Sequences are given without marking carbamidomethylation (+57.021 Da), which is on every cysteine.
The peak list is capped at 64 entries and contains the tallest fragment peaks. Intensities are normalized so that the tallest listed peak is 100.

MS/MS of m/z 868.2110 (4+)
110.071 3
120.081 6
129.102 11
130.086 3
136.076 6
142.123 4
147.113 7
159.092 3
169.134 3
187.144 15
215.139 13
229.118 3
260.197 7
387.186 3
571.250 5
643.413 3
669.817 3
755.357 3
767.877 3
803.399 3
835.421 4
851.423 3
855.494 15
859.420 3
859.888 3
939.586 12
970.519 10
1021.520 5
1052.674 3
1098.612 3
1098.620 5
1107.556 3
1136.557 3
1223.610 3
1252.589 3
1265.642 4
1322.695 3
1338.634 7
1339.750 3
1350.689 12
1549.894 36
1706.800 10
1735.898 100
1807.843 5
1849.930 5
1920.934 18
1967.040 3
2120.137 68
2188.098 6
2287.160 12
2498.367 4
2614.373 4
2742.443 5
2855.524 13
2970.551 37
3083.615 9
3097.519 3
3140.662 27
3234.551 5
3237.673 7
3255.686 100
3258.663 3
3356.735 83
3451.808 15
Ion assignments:
- 147.113: y1 +K
- 260.197: y2 +L
- 187.144: y3 2+ +I
- 643.413: y6 +QAA
- 855.494: y8 +PD
- 970.519: y9 +D
- 1098.612: y10 +K
- 1339.750: y13 +GLA
- 1549.894: y15 +PL
- 2120.137: y21
- 2498.367: y24 +KLH
- 2742.443: y26 +ED
- 2855.524: y27 +L
- 2970.551: y28 +D
- 3083.615: y29 +L
- 3140.662: y30 +G
- 3255.686: y31 +N(deam)
- 3356.735: y32 +T
- 215.139: b2 +IT
- 387.186: b4 +N(deam)G
- 1350.689: b12
- 1920.934: b18
- 2188.098: b21 +PLG
- 3097.519: b30
- 129.102: y1-H2O
- 130.086: y1-NH3
- 3237.673: y31-H2O
- 1322.695: a12
- 229.118: int(LD)
- 571.250: int(PGGPFD)
- 110.071: immonium H
- 120.081: immonium F
Peptide candidates:
#1 ITN(deam)GLDLEDKLHPGGPFDPLGLAKDPDQAAILK - 0.95
Elemental formula: C156H249N39O50 | Precursor error: +0.2 ppm | Matched intensity: 68% | Bonds covered: 19 of 32 | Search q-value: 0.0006 | Measured neutral mass: 3468.815 Da | Residues the ladder does not order: E8-D9, K10-H12, P13-D18, P19-L20, L22-A23, P26-D27, Q28-A30

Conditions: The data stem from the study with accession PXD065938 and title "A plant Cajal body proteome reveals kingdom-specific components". Origin (species): Nicotiana benthamiana. Conditions of this sample: material: leaf nuclear fractions and isolated Cajal bodies; extract: fluorescence-activated sorted nuclei and particles, crosslink reversed; method: label-free, Orbitrap Exploris 480, top20 HCD; pooled peak list. The protein sample was treated with trypsin for digestion. Charge deconvolution was applied to those fragments whose charge was readable.